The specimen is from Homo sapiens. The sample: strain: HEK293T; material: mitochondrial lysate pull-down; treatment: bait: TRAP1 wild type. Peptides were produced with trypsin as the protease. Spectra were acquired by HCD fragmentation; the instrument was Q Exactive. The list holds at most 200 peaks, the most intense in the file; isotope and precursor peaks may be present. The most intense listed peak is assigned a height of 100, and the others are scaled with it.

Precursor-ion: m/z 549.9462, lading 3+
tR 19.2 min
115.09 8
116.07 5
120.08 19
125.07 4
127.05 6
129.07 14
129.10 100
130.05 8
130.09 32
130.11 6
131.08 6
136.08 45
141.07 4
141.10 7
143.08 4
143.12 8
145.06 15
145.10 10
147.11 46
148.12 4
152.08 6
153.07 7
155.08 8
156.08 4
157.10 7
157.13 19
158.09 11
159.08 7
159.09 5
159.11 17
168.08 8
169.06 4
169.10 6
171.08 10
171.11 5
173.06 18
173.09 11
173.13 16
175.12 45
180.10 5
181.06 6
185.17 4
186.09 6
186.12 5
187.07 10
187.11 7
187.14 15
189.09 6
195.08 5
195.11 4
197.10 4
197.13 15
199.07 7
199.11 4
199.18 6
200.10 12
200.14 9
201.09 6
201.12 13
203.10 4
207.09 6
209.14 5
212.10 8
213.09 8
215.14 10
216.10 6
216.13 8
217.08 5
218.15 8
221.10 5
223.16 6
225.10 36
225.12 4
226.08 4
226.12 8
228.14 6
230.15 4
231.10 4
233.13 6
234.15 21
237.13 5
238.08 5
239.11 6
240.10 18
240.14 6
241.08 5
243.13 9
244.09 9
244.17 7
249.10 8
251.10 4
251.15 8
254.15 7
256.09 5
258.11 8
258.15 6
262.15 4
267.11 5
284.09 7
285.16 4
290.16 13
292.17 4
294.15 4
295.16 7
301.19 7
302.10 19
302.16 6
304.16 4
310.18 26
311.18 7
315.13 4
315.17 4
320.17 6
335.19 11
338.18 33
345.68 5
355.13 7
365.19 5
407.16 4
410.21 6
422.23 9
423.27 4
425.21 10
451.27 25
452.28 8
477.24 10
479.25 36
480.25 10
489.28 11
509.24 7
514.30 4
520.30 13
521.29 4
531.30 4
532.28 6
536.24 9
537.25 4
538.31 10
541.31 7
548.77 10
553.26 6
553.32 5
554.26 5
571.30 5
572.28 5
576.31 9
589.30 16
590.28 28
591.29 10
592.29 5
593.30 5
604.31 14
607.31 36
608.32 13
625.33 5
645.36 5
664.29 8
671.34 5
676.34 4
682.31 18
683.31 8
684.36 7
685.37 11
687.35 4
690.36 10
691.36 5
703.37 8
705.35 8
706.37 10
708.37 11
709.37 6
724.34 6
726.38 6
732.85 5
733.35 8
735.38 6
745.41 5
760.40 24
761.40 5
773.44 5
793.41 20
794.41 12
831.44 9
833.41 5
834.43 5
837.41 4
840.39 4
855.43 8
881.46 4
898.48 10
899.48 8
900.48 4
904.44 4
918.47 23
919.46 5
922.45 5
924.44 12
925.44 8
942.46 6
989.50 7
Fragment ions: y1-H2O (129.10) | y1 (147.11) | y5 (479.25) | b2 (225.10) | y6 (607.31) | b3 (338.18) | y1-NH3 (130.09) | y6-NH3 (590.28) | b4 (451.27) | y2 (234.15) | y8 (793.41) | y6-H2O (589.30) | y6+i (608.32) | b5-H2O (520.30) | b9-H2O (924.44) | y8+i (794.41) | y3 (335.19) | b7-H2O (708.37) | y5+i (480.25) | b5 (538.31) | y7 (706.37) | y6-NH3+i (591.29) | y4 (422.23) | b8 (855.43) | b4+i (452.28) | y14-H2O²⁺ (703.37) | b9-H2O+i (925.44) | y2-H2O (216.13) | y6-H2O²⁺ (295.16) | y1-H2O+i (130.11) | b3-H2O (320.17) | b7 (726.38) | b2-H2O (207.09) | b9 (942.46) | b7-H2O+i (709.37) | b6 (625.33) | y9 (922.45) | y6-NH3+2i (592.29) | internal-SVQ (315.17) | b8-H2O (837.41) | a2 (197.10) | a4 (423.27) | y4-NH3²⁺ (203.10) | y9-H2O (904.44) | internal-VQG (285.16) | y1+i (148.12)
Candidate: HSIISSTESVQGSTSK 99%
Molecular formula: C67H114N20O28; Monoisotopic mass: 1646.8111 Da; Bond coverage: 14 of 15; Source protein: Heat shock protein 75 kDa, mitochondrial (TRAP1, Q12931); Order not fixed by the main ion series: H1-S2